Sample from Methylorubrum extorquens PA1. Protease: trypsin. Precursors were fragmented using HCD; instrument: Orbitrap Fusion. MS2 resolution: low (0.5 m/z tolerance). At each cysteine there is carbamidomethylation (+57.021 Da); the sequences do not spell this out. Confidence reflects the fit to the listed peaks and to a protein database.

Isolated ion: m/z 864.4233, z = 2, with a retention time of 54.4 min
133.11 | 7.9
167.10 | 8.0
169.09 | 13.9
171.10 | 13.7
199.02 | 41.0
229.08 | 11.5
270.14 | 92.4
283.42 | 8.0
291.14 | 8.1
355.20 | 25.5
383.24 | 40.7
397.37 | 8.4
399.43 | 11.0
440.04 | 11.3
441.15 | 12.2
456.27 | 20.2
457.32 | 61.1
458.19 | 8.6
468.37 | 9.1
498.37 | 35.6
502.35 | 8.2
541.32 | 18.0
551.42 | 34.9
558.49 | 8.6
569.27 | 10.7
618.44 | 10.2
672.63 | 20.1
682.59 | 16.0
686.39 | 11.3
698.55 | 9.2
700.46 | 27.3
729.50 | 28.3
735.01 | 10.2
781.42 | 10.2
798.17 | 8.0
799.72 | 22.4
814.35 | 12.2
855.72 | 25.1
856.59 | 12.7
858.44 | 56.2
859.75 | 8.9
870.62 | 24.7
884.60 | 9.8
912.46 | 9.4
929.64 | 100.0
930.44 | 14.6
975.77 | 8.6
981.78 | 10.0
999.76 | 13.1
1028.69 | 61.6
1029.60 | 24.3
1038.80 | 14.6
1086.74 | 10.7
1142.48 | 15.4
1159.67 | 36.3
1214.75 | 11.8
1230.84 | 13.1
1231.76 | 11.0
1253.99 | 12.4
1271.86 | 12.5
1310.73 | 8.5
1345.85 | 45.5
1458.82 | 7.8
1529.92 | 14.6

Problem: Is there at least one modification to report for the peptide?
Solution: No.

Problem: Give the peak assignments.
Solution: y9 (929.64) | b3 (270.14) | y10 (1028.69) | y4 (457.32) | y8 (858.44) | y13 (1345.85) | b2 (199.02) | b4 (383.24) | y11 (1159.67) | b5 (498.37) | b6-18 (551.42) | y7 (729.50) | b7 (700.46) | precursor-18^2+ (855.72) | b9 (870.62) | y10 M+1 (1029.60) | b8 (799.72) | y6 or a7 (672.63) | a6 or y5-17 (541.32) | b7-18 (682.59) | y15 (1529.92) | y9 M+1 (930.44) | a2 (171.10) | b10 (999.76) | y12 (1230.84) | b13 (1271.86) | y16^2+ (814.35) | y12 M+1 (1231.76) | b6 (569.27) | b8-18 (781.42) | y9-17 (912.46) | y5 (558.49) | y4 M+1 (458.19) | y14 (1458.82)

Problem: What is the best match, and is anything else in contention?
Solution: {"TPAIDAMVAEGNTPANR": "99%"}

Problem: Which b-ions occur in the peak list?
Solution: b2, b3, b4, b5, b6, b7, b8, b9, b10 and b13.

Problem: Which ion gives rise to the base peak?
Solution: m/z 929.64 is y9: the last 9 residues (AEGNTPANR), charge 1+.

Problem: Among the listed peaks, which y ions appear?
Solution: y4, y5, y7, y8, y9, y10, y11, y12, y13, y14, y15 and y16.